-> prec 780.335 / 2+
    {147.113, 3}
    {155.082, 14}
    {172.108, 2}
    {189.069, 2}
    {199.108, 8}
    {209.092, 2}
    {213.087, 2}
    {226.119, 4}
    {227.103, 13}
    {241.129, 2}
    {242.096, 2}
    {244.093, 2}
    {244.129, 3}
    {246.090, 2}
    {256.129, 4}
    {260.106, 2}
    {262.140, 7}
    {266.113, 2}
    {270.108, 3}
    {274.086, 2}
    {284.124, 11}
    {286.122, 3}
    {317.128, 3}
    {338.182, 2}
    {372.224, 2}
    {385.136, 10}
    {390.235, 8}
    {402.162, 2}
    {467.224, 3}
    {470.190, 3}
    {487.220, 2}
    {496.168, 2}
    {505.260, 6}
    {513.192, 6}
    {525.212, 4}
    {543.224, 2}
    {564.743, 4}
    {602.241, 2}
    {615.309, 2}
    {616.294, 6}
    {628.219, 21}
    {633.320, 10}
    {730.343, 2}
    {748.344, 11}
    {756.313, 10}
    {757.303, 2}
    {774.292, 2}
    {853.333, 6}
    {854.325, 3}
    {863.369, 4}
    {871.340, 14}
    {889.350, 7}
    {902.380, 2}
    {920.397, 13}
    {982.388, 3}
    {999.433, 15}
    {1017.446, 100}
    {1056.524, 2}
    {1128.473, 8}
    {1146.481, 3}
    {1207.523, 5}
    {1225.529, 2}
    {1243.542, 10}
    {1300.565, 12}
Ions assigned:
ion	m/z
y1	147.113
int. GP	155.082
int. GM	189.069
int. PE-CO	199.108
int. PE-H2O	209.092
int. PE	227.103
b3-H2O	242.096
int. DQ	244.093
y2-H2O	244.129
int. GMG	246.090
b3	260.106
y2	262.140
int. GPE-H2O	266.113
int. PGD	270.108
int. GPE	284.124
int. MGP	286.122
b4	317.128
y3-H2O	372.224
int. PGDD	385.136
y3	390.235
y4	505.260
int. PGDDQ	513.192
b6-H2O	525.212
b6	543.224
y10-H2O++	564.743
y5-H2O	615.309
y5-NH3	616.294
int. PGDDQD	628.219
y5	633.320
y6	748.344
y7	863.369
y8-H2O	902.380
y8	920.397
y9-H2O	999.433
y9	1017.446
y10-H2O	1128.473
y10	1146.481
y11-H2O	1225.529
y11	1243.542
y12	1300.565
Shortlist:
#1 AGMGPEPGDDQDKDK (prob. 99%)
Modifications: none
Calculated mass: 1558.6570 Da
Matched intensity: 80%
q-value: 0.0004
Observed mass: 1558.655 Da
Order not fixed by the main ion series: A1-M3

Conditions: Conditions of this sample: organism: Cuerna striata; material: spermatostyles (pooled from several males); extract: SDS-PAGE gel slice, in-gel tryptic digest; fraction: gel slice 2. Proteolytic enzyme: trypsin. MS instrument: Orbitrap Fusion Lumos.